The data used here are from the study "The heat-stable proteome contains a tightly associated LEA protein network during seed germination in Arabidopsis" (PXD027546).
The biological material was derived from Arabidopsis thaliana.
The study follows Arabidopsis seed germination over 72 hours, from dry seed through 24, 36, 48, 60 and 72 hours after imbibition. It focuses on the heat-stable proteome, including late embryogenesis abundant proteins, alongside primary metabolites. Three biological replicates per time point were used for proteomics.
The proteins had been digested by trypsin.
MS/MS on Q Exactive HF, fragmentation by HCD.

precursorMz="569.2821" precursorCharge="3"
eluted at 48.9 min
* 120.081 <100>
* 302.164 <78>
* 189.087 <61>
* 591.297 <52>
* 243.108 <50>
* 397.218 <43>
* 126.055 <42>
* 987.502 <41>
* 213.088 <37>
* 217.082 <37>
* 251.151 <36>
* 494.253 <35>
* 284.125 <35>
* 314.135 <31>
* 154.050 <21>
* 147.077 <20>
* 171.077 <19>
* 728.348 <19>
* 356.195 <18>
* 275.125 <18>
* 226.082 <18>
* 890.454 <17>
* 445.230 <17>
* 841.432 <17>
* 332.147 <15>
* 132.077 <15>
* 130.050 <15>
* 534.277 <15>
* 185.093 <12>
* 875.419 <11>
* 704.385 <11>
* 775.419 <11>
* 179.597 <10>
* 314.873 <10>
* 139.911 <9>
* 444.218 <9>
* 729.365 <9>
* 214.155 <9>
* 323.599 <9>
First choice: SENQLFPDAIGHHIQ
Probability correct: 0.99
Other candidates: nothing close
Elemental formula: C75H112N22O24
Mass error: +1.5 ppm
Matched intensity: 67%
Bond coverage: 9 of 14
Observed mass: 1704.824 Da
Order not fixed by the main ion series: S1-E2, N3-F6, H13-I14
Identified fragments:
ion	m/z
immonium F	120.08
a2	189.09
y5	591.30
internal NQ	243.11
y3	397.22
y9	987.50
internal PD	213.09
b2	217.08
internal HI	251.15
y9^2	494.25
internal PDA	284.13
y1	147.08
internal NQL	356.20
internal HH	275.13
y8	890.45
internal IGHH	445.23
internal GHH	332.15
y1-NH3	130.05
y4	534.28
internal PD-CO	185.09
y6	704.39
y7	775.42